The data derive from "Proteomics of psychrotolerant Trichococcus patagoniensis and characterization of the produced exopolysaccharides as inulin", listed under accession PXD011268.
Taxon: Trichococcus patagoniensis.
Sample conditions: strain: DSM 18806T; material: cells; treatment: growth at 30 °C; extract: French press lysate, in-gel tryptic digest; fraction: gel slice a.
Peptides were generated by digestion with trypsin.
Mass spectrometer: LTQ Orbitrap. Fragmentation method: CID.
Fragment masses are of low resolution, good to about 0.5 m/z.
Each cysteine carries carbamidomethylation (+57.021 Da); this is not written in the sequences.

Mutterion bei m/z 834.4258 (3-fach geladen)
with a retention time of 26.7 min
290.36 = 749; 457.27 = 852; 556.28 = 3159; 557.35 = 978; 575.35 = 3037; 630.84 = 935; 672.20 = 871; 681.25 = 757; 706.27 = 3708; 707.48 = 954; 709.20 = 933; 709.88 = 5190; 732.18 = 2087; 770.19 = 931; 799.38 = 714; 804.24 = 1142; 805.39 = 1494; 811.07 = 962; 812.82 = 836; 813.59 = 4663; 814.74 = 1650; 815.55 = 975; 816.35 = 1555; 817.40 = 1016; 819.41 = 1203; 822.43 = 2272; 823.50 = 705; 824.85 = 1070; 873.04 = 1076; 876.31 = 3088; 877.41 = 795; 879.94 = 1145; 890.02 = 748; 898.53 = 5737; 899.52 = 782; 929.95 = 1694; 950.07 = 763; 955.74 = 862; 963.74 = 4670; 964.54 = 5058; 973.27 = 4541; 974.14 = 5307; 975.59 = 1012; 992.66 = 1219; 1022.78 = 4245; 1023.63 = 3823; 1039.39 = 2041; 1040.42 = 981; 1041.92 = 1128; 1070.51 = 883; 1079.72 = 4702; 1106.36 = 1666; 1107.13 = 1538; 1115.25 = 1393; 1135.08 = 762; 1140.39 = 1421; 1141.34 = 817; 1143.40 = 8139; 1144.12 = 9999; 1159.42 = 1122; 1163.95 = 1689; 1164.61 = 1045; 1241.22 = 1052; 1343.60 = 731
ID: SKGALVSTETGKTTTYGIMGVEDR - confident, 99%
Modifications: none | Chemical formula: C105H177N29O39S | Calculated monoisotopic mass: 2500.2479 Da | Bond coverage: 17 of 23 | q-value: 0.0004 | From protein: Large ribosomal subunit assembly factor BipA (bipA, A0A2T5IRC9) | Location: 488-511 | Taxon: Trichococcus patagoniensis
Identified fragments:
| m/z | ion |
|---|---|
| 457.27 | b5 |
| 556.28 | b6 |
| 557.35 | b6 isotope |
| 575.35 | y5 |
| 630.84 | b13²⁺ |
| 672.20 | y12²⁺ or b14-H2O²⁺ |
| 681.25 | b14²⁺ |
| 706.27 | y6 |
| 813.59 | b16²⁺ |
| 819.41 | y7 |
| 876.31 | y8 |
| 877.41 | y8 isotope |
| 898.53 | b18²⁺ |
| 929.95 | y17²⁺ |
| 963.74 | b19²⁺ |
| 973.27 | y18²⁺ |
| 992.66 | b20²⁺ |
| 1022.78 | y19²⁺ |
| 1039.39 | y9 |
| 1040.42 | y9 isotope |
| 1041.92 | b21²⁺ |
| 1070.51 | y20-H2O²⁺ |
| 1079.72 | y20²⁺ |
| 1115.25 | y21²⁺ |
| 1140.39 | y10 |
| 1141.34 | y10 isotope |
| 1143.40 | y22²⁺ |
| 1159.42 | b12 |
| 1163.95 | b23²⁺ |
| 1343.60 | b14-H2O |